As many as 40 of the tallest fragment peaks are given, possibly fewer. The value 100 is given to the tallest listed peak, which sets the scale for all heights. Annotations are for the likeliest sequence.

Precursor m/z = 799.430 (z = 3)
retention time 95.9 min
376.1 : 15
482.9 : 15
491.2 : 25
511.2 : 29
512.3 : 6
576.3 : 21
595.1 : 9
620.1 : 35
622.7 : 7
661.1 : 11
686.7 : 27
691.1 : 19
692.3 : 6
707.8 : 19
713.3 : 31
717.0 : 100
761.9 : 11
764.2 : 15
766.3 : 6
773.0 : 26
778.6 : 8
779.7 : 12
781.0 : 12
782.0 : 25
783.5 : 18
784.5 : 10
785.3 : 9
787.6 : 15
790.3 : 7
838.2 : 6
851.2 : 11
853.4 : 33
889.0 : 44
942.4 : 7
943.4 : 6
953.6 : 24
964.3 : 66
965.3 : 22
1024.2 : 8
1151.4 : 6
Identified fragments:
mz,ion
376.1,y1
491.2,y2
620.1,y3
691.1,y4
838.2,y5
1024.2,y7
717.0,y11++
511.2,b3
851.2,b6
964.3,b7
686.7,b11++
779.7,b13++
853.4,b14++
889.0,b15++
707.8,y11-H2O++
713.3,b12-H2O++
953.6,b16++ or y6
512.3,b3 isotope
692.3,y4 isotope
965.3,b7 isotope
Candidate: [TMT6plex]-D[Dehydrated]AIPENLPPLTADFAEDK[TMT6plex] [very likely, 85%]; anything else [long shot, 15%]
PTMs: a TMT 6/10/11-plex tag on the N-terminus, dehydration on D1 and a TMT 6/10/11-plex tag on K18
Backbone bonds with an ion: 9 of 17
From protein: Albumin (ALB, P02769)
Organism: Bos taurus
Neutral mass: 2395.268 Da
Order not fixed by the main ion series: D1-I3, P4-N6, P8-T11, A12-D13

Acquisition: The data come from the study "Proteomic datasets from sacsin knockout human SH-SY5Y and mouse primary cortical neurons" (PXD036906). The biological material was derived from Mus musculus. The peptides result from digestion with trypsin. Fragmented by CID. Low-resolution MS/MS; allow 0.5 m/z on fragment masses.